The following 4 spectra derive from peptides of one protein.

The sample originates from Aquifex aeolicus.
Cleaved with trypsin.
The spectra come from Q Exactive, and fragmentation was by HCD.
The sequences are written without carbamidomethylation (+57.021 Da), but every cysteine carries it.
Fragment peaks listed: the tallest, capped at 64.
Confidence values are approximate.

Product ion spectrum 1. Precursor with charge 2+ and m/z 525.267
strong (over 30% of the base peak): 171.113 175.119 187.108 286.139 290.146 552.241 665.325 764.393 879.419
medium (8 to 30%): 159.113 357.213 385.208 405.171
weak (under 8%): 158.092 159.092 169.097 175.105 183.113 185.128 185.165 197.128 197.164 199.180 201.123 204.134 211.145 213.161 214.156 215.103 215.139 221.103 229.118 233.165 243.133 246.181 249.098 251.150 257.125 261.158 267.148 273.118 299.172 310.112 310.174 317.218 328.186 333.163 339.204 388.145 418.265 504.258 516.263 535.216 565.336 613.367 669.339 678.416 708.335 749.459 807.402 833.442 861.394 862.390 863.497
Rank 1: GIDVIFDDR, probability 0.99
Peak identities: 158.09 (y1-NH3); 171.11 (b2); 175.12 (y1); 185.17 (VI-CO internal); 187.11 (DV-CO internal); 201.12 (ID-CO internal); 213.16 (VI internal); 215.10 (DV internal); 229.12 (ID internal); 233.17 (IF-CO internal); 261.16 (IF internal); 273.12 (y2-NH3); 286.14 (b3); 290.15 (y2); 328.19 (IDV internal); 333.16 (y5++); 357.21 (a4); 385.21 (b4); 388.15 (y3-NH3); 405.17 (y3); 516.26 (p-H2O++); 535.22 (y4-NH3); 552.24 (y4); 665.33 (y5); 764.39 (y6); 862.39 (y7-NH3); 879.42 (y7)

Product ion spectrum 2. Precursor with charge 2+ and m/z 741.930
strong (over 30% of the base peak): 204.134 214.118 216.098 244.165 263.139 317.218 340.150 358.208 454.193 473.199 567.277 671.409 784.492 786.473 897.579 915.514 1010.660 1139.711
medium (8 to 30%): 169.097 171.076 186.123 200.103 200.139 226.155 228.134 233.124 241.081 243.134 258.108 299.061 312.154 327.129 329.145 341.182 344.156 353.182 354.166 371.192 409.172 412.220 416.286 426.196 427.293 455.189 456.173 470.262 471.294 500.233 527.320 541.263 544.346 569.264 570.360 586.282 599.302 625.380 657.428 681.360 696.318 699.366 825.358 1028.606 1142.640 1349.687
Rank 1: SGAQELLLTVLNPK, probability 0.99
Peak identities: 200.10 (AQ internal); 200.14 (LN-CO internal); 216.10 (b3); 226.16 (y2-H2O); 228.13 (LN internal); 243.13 (EL internal); 244.17 (y2); 258.11 (QE internal); 327.13 (b4-NH3); 329.15 (AQE internal); 341.18 (y3-NH3); 344.16 (b4); 353.18 (QEL-H2O internal); 358.21 (y3); 371.19 (QEL internal); 427.29 (LLTV internal); 455.19 (b5-H2O); 456.17 (b5-NH3); 471.29 (y4); 473.20 (b5); 570.36 (y5); 586.28 (b6); 625.38 (y11-H2O++); 671.41 (y6); 681.36 (b7-H2O); 699.37 (b7); 784.49 (y7); 897.58 (y8); 1010.66 (y9); 1139.71 (y10)

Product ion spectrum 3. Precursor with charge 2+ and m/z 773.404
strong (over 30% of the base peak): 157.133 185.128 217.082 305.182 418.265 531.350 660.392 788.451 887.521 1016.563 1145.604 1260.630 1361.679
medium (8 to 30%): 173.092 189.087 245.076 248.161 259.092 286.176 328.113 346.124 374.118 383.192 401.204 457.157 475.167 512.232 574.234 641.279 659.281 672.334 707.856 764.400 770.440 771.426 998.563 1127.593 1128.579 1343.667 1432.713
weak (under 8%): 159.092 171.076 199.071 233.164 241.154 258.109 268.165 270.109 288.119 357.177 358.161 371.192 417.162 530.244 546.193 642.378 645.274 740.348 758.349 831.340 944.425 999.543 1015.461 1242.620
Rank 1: LATDEEVQELLGTK, probability 0.99
Peak identities: 157.13 (a2); 173.09 (AT internal); 185.13 (b2); 189.09 (TD-CO internal); 199.07 (TD-H2O internal); 217.08 (TD internal); 245.08 (DE internal); 248.16 (y2); 258.11 (QE internal); 259.09 (EE internal); 268.17 (b3-H2O); 270.11 (ATD-H2O internal); 286.18 (b3); 288.12 (ATD internal); 305.18 (y3); 328.11 (TDE-H2O internal); 346.12 (TDE internal); 357.18 (EVQ internal); 358.16 (EEV internal); 371.19 (QEL internal); 374.12 (DEE internal); 383.19 (b4-H2O); 401.20 (b4); 417.16 (ATDE internal); 418.27 (y4); 475.17 (TDEE internal); 512.23 (b5-H2O); 530.24 (b5); 531.35 (y5); 641.28 (b6-H2O); 642.38 (y6-H2O); 659.28 (b6); 660.39 (y6); 672.33 (y12-H2O++); 707.86 (y13-H2O++); 740.35 (b7-H2O); 758.35 (b7); 764.40 (p-H2O++); 770.44 (y7-H2O); 771.43 (y7-NH3); 788.45 (y7); 887.52 (y8); 999.54 (y9-NH3); 1015.46 (b9); 1016.56 (y9); 1127.59 (y10-H2O); 1128.58 (y10-NH3); 1145.60 (y10); 1242.62 (y11-H2O); 1260.63 (y11); 1343.67 (y12-H2O); 1361.68 (y12); 1432.71 (y13)

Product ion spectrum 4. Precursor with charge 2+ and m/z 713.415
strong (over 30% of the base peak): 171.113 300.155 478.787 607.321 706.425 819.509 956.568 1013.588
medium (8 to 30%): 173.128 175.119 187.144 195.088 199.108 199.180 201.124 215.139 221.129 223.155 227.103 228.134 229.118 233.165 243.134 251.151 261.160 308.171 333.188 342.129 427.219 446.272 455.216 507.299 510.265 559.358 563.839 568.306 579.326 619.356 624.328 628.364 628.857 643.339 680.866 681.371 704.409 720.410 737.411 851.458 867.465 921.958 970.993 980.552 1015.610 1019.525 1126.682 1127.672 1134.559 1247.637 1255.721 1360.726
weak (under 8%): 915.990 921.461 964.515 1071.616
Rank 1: GLELGHIFLLGTR, probability 0.99
Peak identities: 171.11 (b2); 175.12 (y1); 195.09 (GH internal); 215.14 (LE-CO internal); 223.16 (HI-CO internal); 233.17 (IF-CO internal); 243.13 (LE internal); 251.15 (HI internal); 261.16 (IF internal); 300.16 (b3); 308.17 (LGH internal); 333.19 (y3); 446.27 (y4); 478.79 (y8++); 507.30 (y9++); 559.36 (y5); 563.84 (y10++); 579.33 (a6); 607.32 (b6); 619.36 (y11-H2O++); 628.36 (y11++); 704.41 (p-H2O++); 706.43 (y6); 720.41 (b7); 819.51 (y7); 867.47 (b8); 956.57 (y8); 980.55 (b9); 1013.59 (y9); 1126.68 (y10); 1255.72 (y11)

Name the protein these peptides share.
Proline--tRNA ligase (proS, O66690).

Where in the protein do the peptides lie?
SGAQELLLTVLNPK (64-77), LATDEEVQELLGTK (316-329), GLELGHIFLLGTR (405-417), GIDVIFDDR (500-508).

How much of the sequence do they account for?
Coverage: 50 of 570 residues, 9%.